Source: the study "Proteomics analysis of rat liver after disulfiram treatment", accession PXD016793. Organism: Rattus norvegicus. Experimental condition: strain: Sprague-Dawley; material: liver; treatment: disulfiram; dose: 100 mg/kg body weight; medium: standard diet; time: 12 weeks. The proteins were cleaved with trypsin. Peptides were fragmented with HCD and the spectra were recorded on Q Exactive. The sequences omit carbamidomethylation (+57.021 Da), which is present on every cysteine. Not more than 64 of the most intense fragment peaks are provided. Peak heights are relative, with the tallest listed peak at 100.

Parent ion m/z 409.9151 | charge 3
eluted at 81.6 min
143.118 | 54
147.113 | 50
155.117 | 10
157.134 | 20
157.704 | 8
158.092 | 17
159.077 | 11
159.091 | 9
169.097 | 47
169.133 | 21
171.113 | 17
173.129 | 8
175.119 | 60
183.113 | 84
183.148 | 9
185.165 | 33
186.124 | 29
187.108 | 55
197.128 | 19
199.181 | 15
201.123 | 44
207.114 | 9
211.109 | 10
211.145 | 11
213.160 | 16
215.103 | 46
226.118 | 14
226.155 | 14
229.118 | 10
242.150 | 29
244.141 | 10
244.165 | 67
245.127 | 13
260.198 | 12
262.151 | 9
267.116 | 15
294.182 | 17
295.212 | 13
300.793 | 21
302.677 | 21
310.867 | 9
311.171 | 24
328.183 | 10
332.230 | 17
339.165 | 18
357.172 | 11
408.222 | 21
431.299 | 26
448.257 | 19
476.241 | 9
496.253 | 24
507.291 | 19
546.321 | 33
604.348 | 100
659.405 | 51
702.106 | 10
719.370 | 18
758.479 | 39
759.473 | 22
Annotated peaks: [(147.113, "y1"), (332.230, "y3"), (431.299, "y4"), (546.321, "y5"), (659.405, "y6"), (758.479, "y7"), (229.118, "b2"), (357.172, "b4"), (211.109, "b2-H2O"), (339.165, "b4-H2O"), (201.123, "a2"), (242.150, "int AGI")]
Peptide call: EVAGIVLDVGKK
Confidence: secure
Mods: none | Formula: C55H98N14O17 | Calculated monoisotopic mass: 1226.7234 Da | Mass error: +0.0 ppm | Share of listed intensity explained: 23% | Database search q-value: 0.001 | Neutral mass: 1226.723 Da | Residues whose order the peaks leave open: E1-V2, A3-G4, G10-K11